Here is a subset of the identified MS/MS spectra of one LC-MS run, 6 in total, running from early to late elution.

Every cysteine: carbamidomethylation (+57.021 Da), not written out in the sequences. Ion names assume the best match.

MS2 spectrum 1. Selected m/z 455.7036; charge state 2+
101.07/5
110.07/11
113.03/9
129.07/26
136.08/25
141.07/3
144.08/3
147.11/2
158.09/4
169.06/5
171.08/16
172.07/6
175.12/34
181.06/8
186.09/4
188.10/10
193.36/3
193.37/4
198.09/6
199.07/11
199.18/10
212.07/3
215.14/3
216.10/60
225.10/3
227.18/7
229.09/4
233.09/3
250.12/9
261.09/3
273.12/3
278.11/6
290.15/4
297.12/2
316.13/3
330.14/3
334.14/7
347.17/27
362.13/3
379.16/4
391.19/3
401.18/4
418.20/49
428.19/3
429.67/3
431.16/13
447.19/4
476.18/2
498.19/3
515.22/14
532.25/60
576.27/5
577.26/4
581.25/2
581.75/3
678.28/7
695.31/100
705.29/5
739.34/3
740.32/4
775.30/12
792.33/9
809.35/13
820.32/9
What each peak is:
m/z 175.12: y1 +R
m/z 290.15: y2 +D
m/z 347.17: y3 +G
m/z 418.20: y4 +A
m/z 532.25: y5 +N
m/z 695.31: y6 +Y
m/z 809.35: y7 +N
m/z 216.10: b2 +TN
m/z 379.16: b3 +Y
m/z 158.09: y1-NH3
m/z 273.12: y2-NH3
m/z 330.14: y3-NH3
m/z 401.18: y4-NH3
m/z 515.22: y5-NH3
m/z 678.28: y6-NH3
m/z 792.33: y7-NH3
m/z 198.09: b2-H2O
m/z 199.07: b2-NH3
m/z 362.13: b3-NH3
m/z 476.18: b4-NH3
m/z 188.10: a2
m/z 447.19: precursor-NH3^2+
m/z 101.07: internal AG-CO
m/z 129.07: internal AG
m/z 186.09: internal NA
m/z 250.12: internal NY-CO
m/z 278.11: internal NY
m/z 136.08: immonium Y
Likeliest peptide: TNYNAGDR
Assignment confidence: 0.99
Mods: none | Share of listed intensity explained: 73% | Measured neutral mass: 909.393 Da

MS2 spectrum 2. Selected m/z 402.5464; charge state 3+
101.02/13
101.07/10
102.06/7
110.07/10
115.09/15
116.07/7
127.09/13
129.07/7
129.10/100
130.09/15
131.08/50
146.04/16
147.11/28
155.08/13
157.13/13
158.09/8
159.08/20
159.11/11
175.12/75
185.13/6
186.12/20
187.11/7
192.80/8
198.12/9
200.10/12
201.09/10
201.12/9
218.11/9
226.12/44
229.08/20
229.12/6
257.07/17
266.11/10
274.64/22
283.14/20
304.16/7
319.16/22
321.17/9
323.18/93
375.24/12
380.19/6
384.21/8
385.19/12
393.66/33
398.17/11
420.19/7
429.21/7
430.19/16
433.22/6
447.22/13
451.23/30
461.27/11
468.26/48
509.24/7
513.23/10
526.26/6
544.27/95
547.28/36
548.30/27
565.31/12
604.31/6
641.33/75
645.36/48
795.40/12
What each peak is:
m/z 147.11: y1 +K
m/z 319.16: y3 +GD
m/z 447.22: y4 +Q
m/z 544.27: y5 +P
m/z 641.33: y6 +P
m/z 321.17: y6^2+
m/z 795.40: y8 +GP
m/z 186.12: b2 +GK
m/z 468.26: b5 +PQG
m/z 565.31: b6 +P
m/z 129.10: y1-H2O
m/z 130.09: y1-NH3
m/z 429.21: y4-H2O
m/z 430.19: y4-NH3
m/z 526.26: y5-H2O
m/z 451.23: b5-NH3
m/z 226.12: b5-NH3^2+
m/z 274.64: b6-NH3^2+
m/z 283.14: internal PQG
m/z 380.19: internal PQGP
m/z 398.17: internal PQGD
m/z 101.07: immonium Q
Likeliest peptide: GKPQGPPPQGDK
Assignment confidence: 0.99
Mods: none | Share of listed intensity explained: 46% | Measured neutral mass: 1204.617 Da

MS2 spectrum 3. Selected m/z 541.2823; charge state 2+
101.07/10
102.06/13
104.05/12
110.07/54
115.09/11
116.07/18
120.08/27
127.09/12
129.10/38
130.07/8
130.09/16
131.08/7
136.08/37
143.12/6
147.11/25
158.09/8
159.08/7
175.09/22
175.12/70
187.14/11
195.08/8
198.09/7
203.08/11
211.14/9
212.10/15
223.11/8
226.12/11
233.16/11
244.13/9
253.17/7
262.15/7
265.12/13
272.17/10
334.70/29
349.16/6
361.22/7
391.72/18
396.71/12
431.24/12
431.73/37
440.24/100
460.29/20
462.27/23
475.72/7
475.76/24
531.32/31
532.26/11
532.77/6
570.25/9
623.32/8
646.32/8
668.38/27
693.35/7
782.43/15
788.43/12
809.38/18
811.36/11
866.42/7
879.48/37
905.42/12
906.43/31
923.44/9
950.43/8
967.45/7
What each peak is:
m/z 175.12: y1 +R
m/z 262.15: y2 +S
m/z 361.22: y3 +V
m/z 460.29: y4 +V
m/z 531.32: y5 +A
m/z 668.38: y6 +H
m/z 334.70: y6^2+
m/z 782.43: y7 +N
m/z 391.72: y7^2+
m/z 879.48: y8 +P
m/z 440.24: y8^2+
m/z 475.76: y9^2+ +A
m/z 203.08: b2 +MA
m/z 158.09: y1-NH3
m/z 431.24: y8-H2O^2+
m/z 431.73: y8-NH3^2+
m/z 175.09: a2
m/z 532.77: precursor-NH3^2+
m/z 212.10: internal PN
m/z 349.16: internal PNH
m/z 104.05: immonium M
m/z 110.07: immonium H
Likeliest peptide: MAPNHAVVSR
Assignment confidence: 0.99
Mods: none | Share of listed intensity explained: 51% | Measured neutral mass: 1080.550 Da

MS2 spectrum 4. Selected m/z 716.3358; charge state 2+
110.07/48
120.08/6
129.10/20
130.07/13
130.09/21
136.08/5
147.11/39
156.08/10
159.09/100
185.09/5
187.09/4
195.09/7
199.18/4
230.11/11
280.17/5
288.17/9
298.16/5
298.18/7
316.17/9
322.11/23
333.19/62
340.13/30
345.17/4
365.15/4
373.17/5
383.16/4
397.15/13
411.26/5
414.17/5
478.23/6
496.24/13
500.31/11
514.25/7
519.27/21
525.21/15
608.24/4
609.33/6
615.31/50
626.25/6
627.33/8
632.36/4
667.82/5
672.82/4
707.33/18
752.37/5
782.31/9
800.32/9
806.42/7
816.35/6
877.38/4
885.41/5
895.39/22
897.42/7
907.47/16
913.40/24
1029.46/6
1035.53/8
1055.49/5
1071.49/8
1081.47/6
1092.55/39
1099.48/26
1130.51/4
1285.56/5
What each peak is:
m/z 147.11: y1 +K
m/z 333.19: y2 +W
m/z 519.27: y3 +W
m/z 632.36: y4 +L
m/z 806.42: y6 +SS
m/z 907.47: y7 +T
m/z 1035.53: y8 +Q
m/z 1092.55: y9 +G
m/z 615.31: y10^2+ +H
m/z 672.82: y11^2+ +D
m/z 340.13: b3 +SDH
m/z 397.15: b4 +G
m/z 525.21: b5 +Q
m/z 626.25: b6 +T
m/z 800.32: b8 +SS
m/z 913.40: b9 +L
m/z 1099.48: b10 +W
m/z 1285.56: b11 +W
m/z 129.10: y1-H2O
m/z 130.09: y1-NH3
m/z 316.17: y2-NH3
m/z 322.11: b3-H2O
m/z 608.24: b6-H2O
m/z 782.31: b8-H2O
m/z 895.39: b9-H2O
m/z 1081.47: b10-H2O
m/z 885.41: a9
m/z 1071.49: a10
m/z 707.33: precursor-H2O^2+
m/z 195.09: internal HG
m/z 230.11: internal QT
m/z 345.17: internal WW-CO
m/z 373.17: internal WW
m/z 110.07: immonium H
m/z 159.09: immonium W
Likeliest peptide: SDHGQTSSLWWK
Assignment confidence: 0.99
Mods: none | Share of listed intensity explained: 79% | Measured neutral mass: 1430.657 Da

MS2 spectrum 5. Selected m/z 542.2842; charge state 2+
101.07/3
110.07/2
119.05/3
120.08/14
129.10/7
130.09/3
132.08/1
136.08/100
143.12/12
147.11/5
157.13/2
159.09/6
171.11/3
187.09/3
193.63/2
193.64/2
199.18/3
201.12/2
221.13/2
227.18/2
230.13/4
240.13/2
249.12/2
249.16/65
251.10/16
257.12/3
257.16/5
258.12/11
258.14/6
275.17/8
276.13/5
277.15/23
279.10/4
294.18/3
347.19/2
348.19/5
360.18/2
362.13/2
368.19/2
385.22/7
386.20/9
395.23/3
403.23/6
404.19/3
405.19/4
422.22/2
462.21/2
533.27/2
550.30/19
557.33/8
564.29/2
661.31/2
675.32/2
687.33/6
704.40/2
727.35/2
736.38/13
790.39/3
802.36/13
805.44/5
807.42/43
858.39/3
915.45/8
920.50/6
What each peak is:
m/z 147.11: y1 +K
m/z 275.17: y2 +Q
m/z 403.23: y3 +Q
m/z 550.30: y4 +F
m/z 736.38: y5 +W
m/z 807.42: y6 +A
m/z 920.50: y7 +L
m/z 277.15: b2 +YL
m/z 348.19: b3 +A
m/z 129.10: y1-H2O
m/z 130.09: y1-NH3
m/z 257.16: y2-H2O
m/z 258.14: y2-NH3
m/z 385.22: y3-H2O
m/z 386.20: y3-NH3
m/z 533.27: y4-NH3
m/z 360.18: y5-NH3^2+
m/z 790.39: y6-NH3
m/z 249.16: a2
m/z 230.13: internal AW-CO
m/z 257.12: internal QQ
m/z 258.12: internal AW
m/z 276.13: internal FQ
m/z 404.19: internal FQQ
m/z 405.19: internal AWF
m/z 462.21: internal WFQ
m/z 101.07: immonium Q
m/z 120.08: immonium F
m/z 136.08: immonium Y
m/z 159.09: immonium W
Likeliest peptide: YLAWFQQK
Assignment confidence: 0.99
Mods: none | Share of listed intensity explained: 75% | Measured neutral mass: 1082.554 Da

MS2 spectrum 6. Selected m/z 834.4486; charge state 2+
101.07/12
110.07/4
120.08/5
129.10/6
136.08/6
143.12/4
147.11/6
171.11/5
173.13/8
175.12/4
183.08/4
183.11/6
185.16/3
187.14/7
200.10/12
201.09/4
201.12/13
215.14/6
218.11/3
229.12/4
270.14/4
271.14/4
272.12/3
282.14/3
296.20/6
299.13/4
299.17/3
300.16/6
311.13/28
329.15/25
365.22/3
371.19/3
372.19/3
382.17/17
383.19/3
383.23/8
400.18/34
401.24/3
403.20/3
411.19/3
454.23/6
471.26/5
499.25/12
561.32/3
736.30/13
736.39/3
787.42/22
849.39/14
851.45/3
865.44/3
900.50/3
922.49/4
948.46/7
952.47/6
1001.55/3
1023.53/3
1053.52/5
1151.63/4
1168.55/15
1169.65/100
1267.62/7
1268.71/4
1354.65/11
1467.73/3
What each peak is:
m/z 147.11: y1 +K
m/z 561.32: y5
m/z 787.42: y7 +PE
m/z 900.50: y8 +L
m/z 1001.55: y9 +T
m/z 1169.65: y11 +PA
m/z 1268.71: y12 +V
m/z 201.09: b2 +EA
m/z 329.15: b3 +Q
m/z 400.18: b4 +A
m/z 499.25: b5 +V
m/z 129.10: y1-H2O
m/z 1151.63: y11-H2O
m/z 183.08: b2-H2O
m/z 311.13: b3-H2O
m/z 382.17: b4-H2O
m/z 372.19: a4
m/z 471.26: a5
m/z 143.12: internal AV-CO
m/z 171.11: internal AV
m/z 187.14: internal TL-CO
m/z 200.10: internal AQ
m/z 215.14: internal TL
m/z 270.14: internal PAT
m/z 271.14: internal AQA
m/z 299.17: internal QAV
m/z 383.23: internal PATL
m/z 101.07: immonium Q
Likeliest peptide: EAQAVPATLPELEATK
Assignment confidence: 0.90
Mods: none | Share of listed intensity explained: 64% | Measured neutral mass: 1666.883 Da

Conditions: The sample was sourced from Homo sapiens. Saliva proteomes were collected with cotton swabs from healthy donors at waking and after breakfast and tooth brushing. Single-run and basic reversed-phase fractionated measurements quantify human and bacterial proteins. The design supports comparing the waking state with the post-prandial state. Frag. method: HCD.